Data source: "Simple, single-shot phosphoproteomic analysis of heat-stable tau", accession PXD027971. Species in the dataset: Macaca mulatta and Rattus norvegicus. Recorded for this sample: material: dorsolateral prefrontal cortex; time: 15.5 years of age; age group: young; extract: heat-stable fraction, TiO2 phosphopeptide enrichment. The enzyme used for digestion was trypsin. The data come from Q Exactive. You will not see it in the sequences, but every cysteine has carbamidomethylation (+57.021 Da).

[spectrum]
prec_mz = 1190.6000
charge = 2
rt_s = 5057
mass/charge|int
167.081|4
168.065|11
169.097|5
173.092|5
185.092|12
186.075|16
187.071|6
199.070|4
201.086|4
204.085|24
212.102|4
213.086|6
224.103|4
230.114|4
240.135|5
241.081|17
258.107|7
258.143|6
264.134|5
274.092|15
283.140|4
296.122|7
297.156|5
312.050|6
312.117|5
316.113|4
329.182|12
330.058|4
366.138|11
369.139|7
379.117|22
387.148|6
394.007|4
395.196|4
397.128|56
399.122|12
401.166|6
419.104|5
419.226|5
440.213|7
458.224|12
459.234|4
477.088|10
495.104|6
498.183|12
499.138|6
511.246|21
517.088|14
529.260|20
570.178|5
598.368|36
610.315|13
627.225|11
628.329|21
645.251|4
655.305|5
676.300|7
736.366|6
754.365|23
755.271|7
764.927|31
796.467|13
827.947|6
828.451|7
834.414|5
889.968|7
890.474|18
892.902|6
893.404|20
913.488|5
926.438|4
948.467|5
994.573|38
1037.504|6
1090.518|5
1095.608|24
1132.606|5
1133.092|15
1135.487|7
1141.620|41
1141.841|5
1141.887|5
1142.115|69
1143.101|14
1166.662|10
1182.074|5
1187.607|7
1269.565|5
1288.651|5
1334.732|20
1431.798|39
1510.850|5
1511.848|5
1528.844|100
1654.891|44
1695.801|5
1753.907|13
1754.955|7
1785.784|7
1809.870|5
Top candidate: GSLAEAVGS[Phospho]PPPAATPTPTPPTRK (prob. 0.99)
Matched intensity: 54%
Cleavages seen: 13 of 23
Stretches of unproven order: G1-L3, G8-S9, P12-A13, P16-T17, P18-T19, P20-K24
Explained peaks:
mz,ion
169.097,internal PA
173.092,internal AT
201.086,internal AE
240.135,b3-H2O+
258.143,b3+
329.182,b4+
440.213,b5-H2O+
458.224,b5+
511.246,b6-H2O+
529.260,b6+
598.368,y5+
610.315,b7-H2O+
628.329,b7+
754.365,b9-H3PO4+
764.927,y15++
796.467,y7+
827.947,y17-H3PO4++
828.451,y17-H3PO4++ 13C
948.467,b11-H3PO4+
994.573,y9+
1095.608,y10+
1141.620,p-H3PO4++
1142.115,p-H3PO4++ 13C
1166.662,y11+
1182.074,p-NH3++
1187.607,b14-H3PO4+
1288.651,b15-H3PO4+
1334.732,y13+
1431.798,y14+
1510.850,y15-H2O+
1511.848,y15-H2O+ 13C
1528.844,y15+
1654.891,y17-H3PO4+